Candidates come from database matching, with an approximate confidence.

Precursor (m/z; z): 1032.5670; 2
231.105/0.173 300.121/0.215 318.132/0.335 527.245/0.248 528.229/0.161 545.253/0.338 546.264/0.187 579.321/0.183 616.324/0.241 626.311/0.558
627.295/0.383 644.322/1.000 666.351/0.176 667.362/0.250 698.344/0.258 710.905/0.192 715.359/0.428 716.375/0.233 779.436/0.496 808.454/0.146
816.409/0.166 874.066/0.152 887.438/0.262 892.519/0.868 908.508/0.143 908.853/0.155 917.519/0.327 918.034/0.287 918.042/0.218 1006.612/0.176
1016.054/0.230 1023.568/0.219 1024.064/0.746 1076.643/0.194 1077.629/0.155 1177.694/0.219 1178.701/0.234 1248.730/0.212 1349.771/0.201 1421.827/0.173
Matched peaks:
| m/z | ion |
|---|---|
| 579.32 | y4 |
| 666.35 | y5 |
| 779.44 | y6 |
| 892.52 | y7 |
| 1076.64 | y9 |
| 1177.69 | y10 |
| 1248.73 | y11 |
| 1349.77 | y12 |
| 710.91 | y13²⁺ |
| 917.52 | y17²⁺ |
| 318.13 | b3 |
| 545.25 | b5 |
| 644.32 | b6 |
| 715.36 | b7 |
| 816.41 | b8 |
| 887.44 | b9 |
| 808.45 | y15-H2O²⁺ |
| 908.51 | y17-H2O²⁺ |
| 300.12 | b3-H2O |
| 527.25 | b5-H2O |
| 528.23 | b5-NH3 |
| 626.31 | b6-H2O |
| 627.30 | b6-NH3 |
| 698.34 | b7-NH3 |
| 616.32 | a6 |
| 1023.57 | prec-H2O²⁺ |
| 1024.06 | prec-NH3²⁺ |
| 1178.70 | y10+i |
Candidate: TESLNVATATAIILSEFKR [very strong, 99%]
Modified residues: none
Elemental formula: C91H154N24O30
Monoisotopic mass: 2063.1263 Da
Cleavages seen: 12 of 18
Neutral mass: 2063.119 Da

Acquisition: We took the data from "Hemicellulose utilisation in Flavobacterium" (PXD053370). The sample was taken from Flavobacterium sp. F52. Conditions of this sample: strain: DSM2064 (UW101); material: whole cells; medium: minimal A medium with xyloglucan. Protease for the digest: trypsin. The instrument was Orbitrap Fusion.